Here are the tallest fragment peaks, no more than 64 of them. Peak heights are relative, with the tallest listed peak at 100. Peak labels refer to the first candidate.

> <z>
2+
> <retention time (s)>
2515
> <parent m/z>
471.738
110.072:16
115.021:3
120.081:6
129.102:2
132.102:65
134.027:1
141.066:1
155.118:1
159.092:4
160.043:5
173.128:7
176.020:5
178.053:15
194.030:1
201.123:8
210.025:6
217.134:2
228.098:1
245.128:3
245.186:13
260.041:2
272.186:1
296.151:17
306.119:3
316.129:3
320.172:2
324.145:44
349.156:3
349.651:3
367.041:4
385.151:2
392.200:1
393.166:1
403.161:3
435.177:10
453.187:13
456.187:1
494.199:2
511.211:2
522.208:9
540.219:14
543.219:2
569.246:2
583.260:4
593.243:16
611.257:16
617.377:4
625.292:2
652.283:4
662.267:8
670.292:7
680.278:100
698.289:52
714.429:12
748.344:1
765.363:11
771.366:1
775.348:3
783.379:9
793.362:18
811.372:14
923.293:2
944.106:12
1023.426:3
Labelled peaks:
132.102 → y1 +L
245.186 → y2 +L
324.145 → b2 +HW
453.187 → b3 +E
540.219 → b4 +S
611.257 → b5 +A
698.289 → b6 +S
349.651 → b6²⁺
811.372 → b7 +L
435.177 → b3-H2O
522.208 → b4-H2O
593.243 → b5-H2O
680.278 → b6-H2O
793.362 → b7-H2O
296.151 → a2
583.260 → a5
670.292 → a6
783.379 → a7
173.128 → internal-SL-CO
201.123 → internal-SL
316.129 → internal-WE
385.151 → internal-WES-H2O
403.161 → internal-WES
110.072 → imm(H)
159.092 → imm(W)
Suggested sequence: HWESASLL
Confidence: 0.95
Also possible: none close
Molecular formula: C43H63N11O13
Monoisotopic mass: 941.4607 Da
Explained intensity: 77%
Backbone bonds with an ion: 6 of 7
Protein match: Complement C3 (C3, P01024)
Position in protein: 1312-1319
Taxon: Homo sapiens
Order not shown by the fragments: H1-W2

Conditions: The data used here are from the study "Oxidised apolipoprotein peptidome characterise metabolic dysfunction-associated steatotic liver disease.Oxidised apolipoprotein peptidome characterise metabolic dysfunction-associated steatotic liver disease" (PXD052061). The biological material was derived from Homo sapiens. The sample: material: serum. Peptides analyzed as is, no protease digest. The data come from Q Exactive.